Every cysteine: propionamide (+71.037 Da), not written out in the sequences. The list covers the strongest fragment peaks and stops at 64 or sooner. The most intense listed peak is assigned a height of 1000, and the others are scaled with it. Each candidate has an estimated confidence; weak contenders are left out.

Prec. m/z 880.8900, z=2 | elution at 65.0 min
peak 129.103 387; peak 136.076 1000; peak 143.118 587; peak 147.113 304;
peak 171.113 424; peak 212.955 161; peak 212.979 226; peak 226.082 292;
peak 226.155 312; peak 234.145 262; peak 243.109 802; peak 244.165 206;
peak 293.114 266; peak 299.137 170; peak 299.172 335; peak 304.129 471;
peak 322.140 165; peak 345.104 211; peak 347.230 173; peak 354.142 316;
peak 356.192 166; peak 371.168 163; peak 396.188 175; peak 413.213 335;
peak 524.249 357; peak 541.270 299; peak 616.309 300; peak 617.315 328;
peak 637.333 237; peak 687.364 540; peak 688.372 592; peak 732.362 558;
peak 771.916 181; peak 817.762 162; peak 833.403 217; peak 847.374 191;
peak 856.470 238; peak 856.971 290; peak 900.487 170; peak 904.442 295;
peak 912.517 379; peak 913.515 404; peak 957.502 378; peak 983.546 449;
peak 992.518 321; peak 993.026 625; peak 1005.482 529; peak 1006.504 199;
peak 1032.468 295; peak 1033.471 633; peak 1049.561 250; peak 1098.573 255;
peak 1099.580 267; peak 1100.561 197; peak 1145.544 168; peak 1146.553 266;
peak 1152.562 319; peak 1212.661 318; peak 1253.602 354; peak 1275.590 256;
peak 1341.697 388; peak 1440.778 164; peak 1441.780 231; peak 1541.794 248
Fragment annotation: y1 = 147.113; y2 = 244.165; y6 = 732.362; y7 = 833.403; y8 = 904.442; y9 = 1005.482; y10 = 1152.562; y11 = 1253.602; b4 = 345.104; y1-H2O = 129.103; y2-H2O = 226.155; Y immonium = 136.076
Likeliest peptide: DDGGYTFTATPEDFPK, probability 99%
PTMs: none
Error: +4.4 ppm
Matched intensity: 23%
Backbone bonds with an ion: 9 of 15
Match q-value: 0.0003
Measured neutral mass: 1759.765 Da
Order not shown by the fragments: D1-G4, P11-F14
Probably co-isolated: GLQNQIANSGLTVELDAPKPQDLSK (3+, m/z 879.47): b2 = 171.113; y2 = 234.145; b3 = 299.172; y3 = 347.230; b4 = 413.213; b5 = 541.270; y6 = 687.364; y8 = 912.517; y9 = 983.546; y10 = 1098.573

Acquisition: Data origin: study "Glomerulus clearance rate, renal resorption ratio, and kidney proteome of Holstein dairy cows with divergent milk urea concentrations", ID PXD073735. Species sampled: Bos taurus. Sample conditions: strain: German Holstein; material: kidney cortex and medulla; medium: total mixed ration, 15% crude protein. Enzymatic digestion was performed using trypsin. The measurements were made on Q Exactive HF.